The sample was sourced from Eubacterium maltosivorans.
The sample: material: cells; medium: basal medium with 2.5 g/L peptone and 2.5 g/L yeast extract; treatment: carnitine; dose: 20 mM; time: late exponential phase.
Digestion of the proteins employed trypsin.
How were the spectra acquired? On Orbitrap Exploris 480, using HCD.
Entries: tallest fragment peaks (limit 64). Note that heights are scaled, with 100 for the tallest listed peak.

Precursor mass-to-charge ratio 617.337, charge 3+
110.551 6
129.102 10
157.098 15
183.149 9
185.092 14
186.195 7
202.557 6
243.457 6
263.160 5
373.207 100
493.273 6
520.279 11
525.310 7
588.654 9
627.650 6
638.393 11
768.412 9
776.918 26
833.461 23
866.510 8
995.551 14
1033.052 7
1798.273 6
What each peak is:
y5 525.310
y5++ 263.160
y6 +I 638.393
y8 +EV 866.510
y9 +E 995.551
y14++ 776.918
y15++ +I 833.461
b2 +SP 185.092
y1-H2O 129.102
y14-NH3++ 768.412
a2 157.098
Potential peptides:
- SPISDNKIEEVIGHAIK, 90%
Modifications: none; Formula: C81H136N22O27; Calculated monoisotopic mass: 1848.9945 Da; Share of listed intensity explained: 44%; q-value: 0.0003; From protein: Nitroreductase (CPZ25_017630, A0A4P9CBU8); Protein positions: 22-38; Species: Eubacterium maltosivorans; Measured neutral mass: 1848.989 Da; Stretches of unproven order: S1-P2, S4-I8, E10-V11, G13-K17